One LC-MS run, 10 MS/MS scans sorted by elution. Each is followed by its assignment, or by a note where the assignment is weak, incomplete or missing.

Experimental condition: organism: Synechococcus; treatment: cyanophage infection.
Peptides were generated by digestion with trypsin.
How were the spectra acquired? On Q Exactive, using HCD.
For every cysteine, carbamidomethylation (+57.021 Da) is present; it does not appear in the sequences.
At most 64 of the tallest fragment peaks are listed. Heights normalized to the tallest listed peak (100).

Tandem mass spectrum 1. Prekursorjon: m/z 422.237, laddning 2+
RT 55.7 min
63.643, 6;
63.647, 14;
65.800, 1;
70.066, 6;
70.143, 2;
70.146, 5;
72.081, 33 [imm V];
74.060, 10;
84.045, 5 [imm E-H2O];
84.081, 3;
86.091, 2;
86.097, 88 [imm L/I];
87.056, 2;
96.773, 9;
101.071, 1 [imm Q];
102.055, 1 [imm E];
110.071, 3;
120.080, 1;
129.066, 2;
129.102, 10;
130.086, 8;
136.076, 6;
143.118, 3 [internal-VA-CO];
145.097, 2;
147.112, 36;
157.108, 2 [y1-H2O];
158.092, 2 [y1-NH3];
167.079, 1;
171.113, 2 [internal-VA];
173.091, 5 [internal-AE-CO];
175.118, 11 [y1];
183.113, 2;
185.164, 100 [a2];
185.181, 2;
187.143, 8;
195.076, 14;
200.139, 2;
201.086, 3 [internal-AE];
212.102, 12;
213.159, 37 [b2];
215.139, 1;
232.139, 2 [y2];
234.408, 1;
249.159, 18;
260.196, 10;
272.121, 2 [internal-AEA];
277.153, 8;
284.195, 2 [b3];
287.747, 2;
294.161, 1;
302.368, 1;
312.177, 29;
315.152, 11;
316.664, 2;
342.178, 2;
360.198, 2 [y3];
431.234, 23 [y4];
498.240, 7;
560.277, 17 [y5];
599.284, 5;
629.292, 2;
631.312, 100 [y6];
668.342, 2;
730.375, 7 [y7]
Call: LVAEAQGR
Match probability: 0.99
Monoisotopic mass: 842.4610 Da
Residues the ladder does not order: none

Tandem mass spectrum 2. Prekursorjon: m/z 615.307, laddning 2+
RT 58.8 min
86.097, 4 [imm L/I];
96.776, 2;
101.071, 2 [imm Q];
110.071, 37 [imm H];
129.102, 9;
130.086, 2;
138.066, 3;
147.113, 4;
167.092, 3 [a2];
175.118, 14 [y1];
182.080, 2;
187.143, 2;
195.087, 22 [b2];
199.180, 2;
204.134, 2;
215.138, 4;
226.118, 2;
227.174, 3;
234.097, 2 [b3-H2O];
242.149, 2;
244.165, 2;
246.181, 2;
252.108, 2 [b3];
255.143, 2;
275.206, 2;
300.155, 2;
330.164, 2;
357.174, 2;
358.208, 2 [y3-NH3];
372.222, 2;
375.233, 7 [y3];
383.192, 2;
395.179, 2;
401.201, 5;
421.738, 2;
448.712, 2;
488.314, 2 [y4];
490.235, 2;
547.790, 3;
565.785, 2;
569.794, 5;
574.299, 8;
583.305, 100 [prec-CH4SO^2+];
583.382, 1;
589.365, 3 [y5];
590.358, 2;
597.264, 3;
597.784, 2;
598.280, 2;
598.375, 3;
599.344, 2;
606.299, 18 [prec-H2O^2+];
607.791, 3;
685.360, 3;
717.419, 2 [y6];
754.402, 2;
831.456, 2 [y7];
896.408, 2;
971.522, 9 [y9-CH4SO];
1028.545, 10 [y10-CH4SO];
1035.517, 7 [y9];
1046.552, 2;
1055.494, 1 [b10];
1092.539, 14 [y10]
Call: HGGM[Oxidation]NQTITVR
Match probability: 0.99
Monoisotopic mass: 1228.5983 Da
Residues the ladder does not order: T9-V10

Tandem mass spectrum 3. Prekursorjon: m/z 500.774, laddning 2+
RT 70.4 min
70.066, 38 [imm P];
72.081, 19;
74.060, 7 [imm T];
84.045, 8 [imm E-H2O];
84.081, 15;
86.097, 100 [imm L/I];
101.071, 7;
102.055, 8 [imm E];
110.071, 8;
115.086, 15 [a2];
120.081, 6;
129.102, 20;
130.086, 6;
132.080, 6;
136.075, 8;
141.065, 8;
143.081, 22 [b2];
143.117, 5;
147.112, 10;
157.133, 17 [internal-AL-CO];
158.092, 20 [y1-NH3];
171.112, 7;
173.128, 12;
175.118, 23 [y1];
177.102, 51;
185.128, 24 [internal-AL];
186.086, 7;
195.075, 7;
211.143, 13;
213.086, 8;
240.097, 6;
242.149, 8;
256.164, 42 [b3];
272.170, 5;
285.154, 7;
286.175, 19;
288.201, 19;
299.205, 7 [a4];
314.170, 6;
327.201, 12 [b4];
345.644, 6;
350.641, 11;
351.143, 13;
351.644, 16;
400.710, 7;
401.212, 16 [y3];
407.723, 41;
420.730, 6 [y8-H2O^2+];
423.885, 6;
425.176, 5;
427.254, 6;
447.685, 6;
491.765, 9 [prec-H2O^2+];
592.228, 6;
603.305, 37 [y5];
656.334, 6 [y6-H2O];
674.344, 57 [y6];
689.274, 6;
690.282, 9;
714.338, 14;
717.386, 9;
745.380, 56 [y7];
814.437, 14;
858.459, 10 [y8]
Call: AALAATTPER
Match probability: 0.99
Monoisotopic mass: 999.5349 Da
Residues the ladder does not order: P8-E9

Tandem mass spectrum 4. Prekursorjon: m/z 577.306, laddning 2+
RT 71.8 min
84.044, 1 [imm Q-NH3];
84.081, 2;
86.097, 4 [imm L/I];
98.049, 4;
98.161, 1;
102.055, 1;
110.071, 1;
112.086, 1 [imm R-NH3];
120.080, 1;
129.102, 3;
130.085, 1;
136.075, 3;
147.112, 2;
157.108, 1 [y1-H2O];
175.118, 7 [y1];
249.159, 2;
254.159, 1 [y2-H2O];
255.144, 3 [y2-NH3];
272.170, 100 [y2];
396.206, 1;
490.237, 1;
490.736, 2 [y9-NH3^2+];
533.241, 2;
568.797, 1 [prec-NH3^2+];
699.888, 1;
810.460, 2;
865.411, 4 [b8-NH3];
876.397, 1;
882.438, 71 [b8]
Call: RQSANPLDPR
Match probability: 0.60

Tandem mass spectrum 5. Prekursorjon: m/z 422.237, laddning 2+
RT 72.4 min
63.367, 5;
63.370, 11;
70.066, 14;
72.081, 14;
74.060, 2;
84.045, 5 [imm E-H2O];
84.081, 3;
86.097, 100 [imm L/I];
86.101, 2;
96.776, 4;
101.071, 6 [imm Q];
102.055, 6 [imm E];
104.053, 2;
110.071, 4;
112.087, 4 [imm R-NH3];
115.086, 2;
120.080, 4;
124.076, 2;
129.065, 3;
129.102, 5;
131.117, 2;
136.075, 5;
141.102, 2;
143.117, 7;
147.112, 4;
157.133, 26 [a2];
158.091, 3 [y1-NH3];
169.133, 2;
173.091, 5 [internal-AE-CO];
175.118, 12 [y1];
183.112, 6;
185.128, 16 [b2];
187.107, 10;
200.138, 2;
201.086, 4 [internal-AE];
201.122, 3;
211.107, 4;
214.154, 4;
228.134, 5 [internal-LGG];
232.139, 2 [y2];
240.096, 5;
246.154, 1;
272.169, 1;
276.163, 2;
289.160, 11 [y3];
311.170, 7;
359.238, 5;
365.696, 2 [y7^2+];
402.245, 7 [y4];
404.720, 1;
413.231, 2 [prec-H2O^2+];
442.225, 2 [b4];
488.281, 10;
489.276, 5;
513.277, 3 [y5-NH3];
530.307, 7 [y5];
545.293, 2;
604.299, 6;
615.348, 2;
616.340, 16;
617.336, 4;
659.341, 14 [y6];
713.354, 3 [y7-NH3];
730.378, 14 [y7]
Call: LAEQLGGR
Match probability: 0.99
Monoisotopic mass: 842.4610 Da
Residues the ladder does not order: none

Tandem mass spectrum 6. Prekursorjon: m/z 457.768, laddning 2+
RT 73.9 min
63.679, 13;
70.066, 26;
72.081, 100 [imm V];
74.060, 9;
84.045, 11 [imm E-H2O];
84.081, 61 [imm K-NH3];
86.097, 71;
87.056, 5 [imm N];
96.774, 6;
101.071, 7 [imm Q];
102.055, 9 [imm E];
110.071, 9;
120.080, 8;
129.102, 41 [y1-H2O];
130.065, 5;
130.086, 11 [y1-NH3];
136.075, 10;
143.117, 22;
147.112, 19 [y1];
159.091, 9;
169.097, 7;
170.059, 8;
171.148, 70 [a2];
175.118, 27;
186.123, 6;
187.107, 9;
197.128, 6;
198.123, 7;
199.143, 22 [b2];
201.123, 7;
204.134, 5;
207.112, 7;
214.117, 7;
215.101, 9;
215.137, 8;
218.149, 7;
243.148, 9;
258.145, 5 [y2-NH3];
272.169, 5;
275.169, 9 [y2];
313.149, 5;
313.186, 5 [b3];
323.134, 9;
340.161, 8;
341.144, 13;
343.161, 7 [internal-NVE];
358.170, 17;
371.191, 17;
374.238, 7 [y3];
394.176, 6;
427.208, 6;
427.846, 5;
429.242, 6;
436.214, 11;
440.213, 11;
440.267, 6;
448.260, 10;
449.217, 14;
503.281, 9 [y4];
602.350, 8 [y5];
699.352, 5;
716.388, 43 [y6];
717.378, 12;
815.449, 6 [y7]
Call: VVNVEVQK
Match probability: 0.99
Monoisotopic mass: 913.5233 Da
Residues the ladder does not order: none

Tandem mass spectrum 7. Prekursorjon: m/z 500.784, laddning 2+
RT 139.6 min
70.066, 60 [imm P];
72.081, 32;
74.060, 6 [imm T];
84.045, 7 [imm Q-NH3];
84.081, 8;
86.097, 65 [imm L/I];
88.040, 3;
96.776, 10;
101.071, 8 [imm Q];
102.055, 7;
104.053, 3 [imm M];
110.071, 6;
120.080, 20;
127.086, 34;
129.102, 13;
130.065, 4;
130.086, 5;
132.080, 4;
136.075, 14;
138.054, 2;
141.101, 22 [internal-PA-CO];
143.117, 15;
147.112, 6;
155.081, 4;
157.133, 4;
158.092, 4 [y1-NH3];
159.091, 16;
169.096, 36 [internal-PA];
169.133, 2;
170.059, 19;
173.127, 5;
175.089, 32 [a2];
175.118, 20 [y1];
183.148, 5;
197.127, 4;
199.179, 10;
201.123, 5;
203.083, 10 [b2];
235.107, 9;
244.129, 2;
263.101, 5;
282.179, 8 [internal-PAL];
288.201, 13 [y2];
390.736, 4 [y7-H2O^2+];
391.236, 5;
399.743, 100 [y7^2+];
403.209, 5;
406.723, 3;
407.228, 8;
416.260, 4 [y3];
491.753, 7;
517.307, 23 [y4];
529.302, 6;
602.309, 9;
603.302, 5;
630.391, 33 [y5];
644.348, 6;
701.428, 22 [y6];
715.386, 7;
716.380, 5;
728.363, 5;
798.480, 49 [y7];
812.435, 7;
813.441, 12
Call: AMPALTQLR
Match probability: 0.99
Monoisotopic mass: 999.5535 Da
Residues the ladder does not order: A1-M2

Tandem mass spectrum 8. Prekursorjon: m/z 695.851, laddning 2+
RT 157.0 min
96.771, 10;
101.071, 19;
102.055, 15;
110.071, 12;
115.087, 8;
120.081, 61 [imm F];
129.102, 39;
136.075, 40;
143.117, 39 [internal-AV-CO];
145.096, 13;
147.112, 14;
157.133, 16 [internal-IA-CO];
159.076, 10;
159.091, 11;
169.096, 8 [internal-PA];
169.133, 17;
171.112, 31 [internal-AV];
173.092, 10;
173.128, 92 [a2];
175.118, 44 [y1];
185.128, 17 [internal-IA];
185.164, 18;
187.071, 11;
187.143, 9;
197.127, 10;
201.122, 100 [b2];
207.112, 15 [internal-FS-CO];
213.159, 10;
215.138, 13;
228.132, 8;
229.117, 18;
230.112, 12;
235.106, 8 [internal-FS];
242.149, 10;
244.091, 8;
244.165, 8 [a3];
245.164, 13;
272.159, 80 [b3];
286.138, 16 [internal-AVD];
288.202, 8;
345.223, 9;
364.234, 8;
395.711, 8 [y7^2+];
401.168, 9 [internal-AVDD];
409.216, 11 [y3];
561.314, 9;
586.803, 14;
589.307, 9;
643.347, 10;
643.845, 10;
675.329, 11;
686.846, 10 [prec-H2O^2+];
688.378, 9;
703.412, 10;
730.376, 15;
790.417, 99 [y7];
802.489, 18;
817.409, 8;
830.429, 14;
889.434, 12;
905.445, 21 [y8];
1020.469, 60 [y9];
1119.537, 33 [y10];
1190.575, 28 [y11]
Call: SIAVDDPANVFSR
Match probability: 0.99
Monoisotopic mass: 1389.6888 Da
Residues the ladder does not order: S1-I2, P7-V10, F11-S12

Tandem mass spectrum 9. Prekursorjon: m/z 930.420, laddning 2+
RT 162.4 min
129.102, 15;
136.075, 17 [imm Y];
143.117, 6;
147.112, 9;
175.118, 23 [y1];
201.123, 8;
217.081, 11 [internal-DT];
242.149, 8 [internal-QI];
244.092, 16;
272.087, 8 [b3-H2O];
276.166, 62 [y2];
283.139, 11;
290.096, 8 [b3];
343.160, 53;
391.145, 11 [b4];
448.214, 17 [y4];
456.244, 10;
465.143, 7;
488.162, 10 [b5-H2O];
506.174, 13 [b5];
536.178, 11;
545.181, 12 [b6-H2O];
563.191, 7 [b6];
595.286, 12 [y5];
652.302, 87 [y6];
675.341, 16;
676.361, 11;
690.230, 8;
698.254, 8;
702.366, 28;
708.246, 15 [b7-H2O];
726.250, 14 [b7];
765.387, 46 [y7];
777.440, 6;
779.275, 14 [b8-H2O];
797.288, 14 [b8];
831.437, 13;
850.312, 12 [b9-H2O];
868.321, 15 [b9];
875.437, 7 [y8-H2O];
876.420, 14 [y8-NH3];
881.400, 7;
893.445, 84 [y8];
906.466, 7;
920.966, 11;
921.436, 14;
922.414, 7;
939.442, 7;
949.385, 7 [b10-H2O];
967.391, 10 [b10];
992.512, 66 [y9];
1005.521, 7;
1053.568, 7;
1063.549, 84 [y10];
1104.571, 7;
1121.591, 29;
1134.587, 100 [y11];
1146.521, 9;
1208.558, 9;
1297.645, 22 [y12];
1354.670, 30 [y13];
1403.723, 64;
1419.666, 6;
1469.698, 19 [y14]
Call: SSDTDGYAAVQIGFGDTR
Match probability: 0.99
Monoisotopic mass: 1858.8333 Da
Residues the ladder does not order: S1-D3, G15-D16

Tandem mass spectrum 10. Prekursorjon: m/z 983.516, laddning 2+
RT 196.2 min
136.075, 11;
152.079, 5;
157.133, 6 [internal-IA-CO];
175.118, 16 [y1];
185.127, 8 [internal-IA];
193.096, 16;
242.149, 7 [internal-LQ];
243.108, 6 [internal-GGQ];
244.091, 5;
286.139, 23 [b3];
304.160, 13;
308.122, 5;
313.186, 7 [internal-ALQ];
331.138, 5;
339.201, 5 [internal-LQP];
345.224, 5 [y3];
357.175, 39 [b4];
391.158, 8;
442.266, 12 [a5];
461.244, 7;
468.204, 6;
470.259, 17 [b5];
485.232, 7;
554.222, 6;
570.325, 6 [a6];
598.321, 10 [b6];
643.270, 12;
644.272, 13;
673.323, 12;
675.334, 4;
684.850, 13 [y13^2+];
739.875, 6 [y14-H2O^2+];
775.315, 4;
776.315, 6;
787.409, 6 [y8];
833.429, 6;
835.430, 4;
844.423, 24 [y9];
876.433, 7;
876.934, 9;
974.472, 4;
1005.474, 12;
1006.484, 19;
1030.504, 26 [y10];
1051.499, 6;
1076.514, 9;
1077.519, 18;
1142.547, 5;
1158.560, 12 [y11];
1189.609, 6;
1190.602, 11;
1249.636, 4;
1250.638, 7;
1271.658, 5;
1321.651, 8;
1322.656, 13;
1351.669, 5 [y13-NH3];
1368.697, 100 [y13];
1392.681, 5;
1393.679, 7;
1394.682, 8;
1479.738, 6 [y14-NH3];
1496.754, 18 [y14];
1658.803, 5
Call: DGIALQPLQWGGGQEAGLR
Match probability: 0.90
Monoisotopic mass: 1965.0068 Da
Residues the ladder does not order: D1-I3, P7-L8, G12-A16, G17-L18